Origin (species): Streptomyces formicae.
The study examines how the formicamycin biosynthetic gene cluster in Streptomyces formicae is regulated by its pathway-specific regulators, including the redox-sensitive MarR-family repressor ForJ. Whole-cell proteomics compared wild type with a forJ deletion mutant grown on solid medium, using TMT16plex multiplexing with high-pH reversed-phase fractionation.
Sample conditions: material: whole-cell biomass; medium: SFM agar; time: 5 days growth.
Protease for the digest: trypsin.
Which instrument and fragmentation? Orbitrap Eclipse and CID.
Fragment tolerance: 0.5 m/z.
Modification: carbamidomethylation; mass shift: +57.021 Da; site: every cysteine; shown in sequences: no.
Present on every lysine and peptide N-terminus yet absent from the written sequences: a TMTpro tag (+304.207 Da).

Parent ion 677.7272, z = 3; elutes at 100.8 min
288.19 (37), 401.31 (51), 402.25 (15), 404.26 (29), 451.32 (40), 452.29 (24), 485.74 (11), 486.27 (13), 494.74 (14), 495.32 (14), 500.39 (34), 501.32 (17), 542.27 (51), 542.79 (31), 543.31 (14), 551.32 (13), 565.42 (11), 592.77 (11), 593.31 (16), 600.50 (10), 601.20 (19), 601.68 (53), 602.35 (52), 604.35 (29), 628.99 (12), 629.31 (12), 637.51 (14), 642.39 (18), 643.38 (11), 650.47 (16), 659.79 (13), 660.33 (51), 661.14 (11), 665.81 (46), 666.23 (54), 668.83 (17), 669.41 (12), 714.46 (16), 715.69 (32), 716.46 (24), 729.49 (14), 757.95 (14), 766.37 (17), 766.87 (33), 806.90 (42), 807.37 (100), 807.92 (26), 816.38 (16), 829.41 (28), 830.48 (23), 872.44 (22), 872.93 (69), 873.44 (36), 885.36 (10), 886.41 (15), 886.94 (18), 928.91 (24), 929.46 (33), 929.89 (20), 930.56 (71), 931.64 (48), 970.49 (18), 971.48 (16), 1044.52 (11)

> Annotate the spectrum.
288.19 y2, 401.31 y3, 500.39 y4, 714.46 y6, 829.41 y7, 930.56 y8, 404.26 b1, 600.50 b3, 729.49 b4, 551.32 b8^2+, 601.68 b9^2+, 766.87 b12^2+, 872.93 b14^2+, 929.46 b15^2+, 970.49 b7-H2O, 542.27 b8-H2O^2+, 650.47 b10-H2O^2+, 806.90 b13-H2O^2+, 402.25 y3 isotope, 931.64 y8 isotope

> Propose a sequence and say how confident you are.
1. VPVEDGSLTDLTVLLR: 0.99

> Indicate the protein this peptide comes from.
NAD-dependent glyceraldehyde-3-phosphate dehydrogenase (KY5_7208, A0A291QL37), residues 237 to 252.

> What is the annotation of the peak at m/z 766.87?
That's b12^2+ at m/z 766.87, in other words the first 12 residues (VPVEDGSLTDLT), charge 2+.

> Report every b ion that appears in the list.
b1, b3, b4, b8, b9, b12, b14 and b15.